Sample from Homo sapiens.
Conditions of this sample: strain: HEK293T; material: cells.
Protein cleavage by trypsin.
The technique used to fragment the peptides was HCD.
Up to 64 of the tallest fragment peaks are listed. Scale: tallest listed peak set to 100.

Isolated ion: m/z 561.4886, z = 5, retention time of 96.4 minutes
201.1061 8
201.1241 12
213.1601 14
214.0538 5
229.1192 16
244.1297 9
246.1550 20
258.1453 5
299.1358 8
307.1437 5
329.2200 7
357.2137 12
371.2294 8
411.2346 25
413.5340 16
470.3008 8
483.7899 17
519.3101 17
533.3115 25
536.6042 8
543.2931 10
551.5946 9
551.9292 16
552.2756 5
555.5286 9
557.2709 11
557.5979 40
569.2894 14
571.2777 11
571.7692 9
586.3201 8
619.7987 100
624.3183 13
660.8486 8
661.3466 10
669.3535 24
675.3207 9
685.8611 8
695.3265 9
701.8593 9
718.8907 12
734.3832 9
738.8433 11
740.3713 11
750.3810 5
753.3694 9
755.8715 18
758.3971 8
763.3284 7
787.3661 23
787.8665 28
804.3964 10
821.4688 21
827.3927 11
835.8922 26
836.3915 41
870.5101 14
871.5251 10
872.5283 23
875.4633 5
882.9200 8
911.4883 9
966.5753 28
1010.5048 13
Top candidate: KLETNPDIKPSNVEPMEKEFGLC[+57.0215]K
Confidence: firm, 99%
Modifications: carbamidomethylation on C23; Molecular formula: C122H199N31O40S2; Calculated monoisotopic mass: 2802.3932 Da; Precursor error: +4.8 ppm; Intensity explained: 32%; Cleavages seen: 12 of 23; Protein match: Guanine nucleotide-binding protein-like 3 (GNL3, Q9BVP2); Location: 91-114; Protein's organism: Homo sapiens
Peak identities:
201.1061 8 ?
201.1241 12 ?
213.1601 14 ?
214.0538 5 ?
229.1192 16 ?
244.1297 9 ?
246.1550 20 ?
258.1453 5 ?
299.1358 8 internal-PSN
307.1437 5 y2
329.2200 7 ?
357.2137 12 internal-DIK
371.2294 8 b3
411.2346 25 ?
413.5340 16 y10³⁺
470.3008 8 ?
483.7899 17 ?
519.3101 17 ?
533.3115 25 ?
536.6042 8 ?
543.2931 10 ?
551.5946 9 ?
551.9292 16 ?
552.2756 5 ?
555.5286 9 ?
557.2709 11 ?
557.5979 40 ?
569.2894 14 b5-NH3
571.2777 11 y9²⁺
571.7692 9 ?
586.3201 8 b5
619.7987 100 y10²⁺
624.3183 13 y5
660.8486 8 b12-NH3²⁺
661.3466 10 b12-NH3²⁺ 13C
669.3535 24 b12²⁺
675.3207 9 y11-H2O²⁺
685.8611 8 ?
695.3265 9 ?
701.8593 9 ?
718.8907 12 b13²⁺
734.3832 9 ?
738.8433 11 ?
740.3713 11 ?
750.3810 5 ?
753.3694 9 y6
755.8715 18 ?
758.3971 8 ?
763.3284 7 ?
787.3661 23 ?
787.8665 28 ?
804.3964 10 ?
821.4688 21 ?
827.3927 11 ?
835.8922 26 ?
836.3915 41 ?
870.5101 14 ?
871.5251 10 ?
872.5283 23 ?
875.4633 5 ?
882.9200 8 y15²⁺
911.4883 9 b8
966.5753 28 ?
1010.5048 13 y8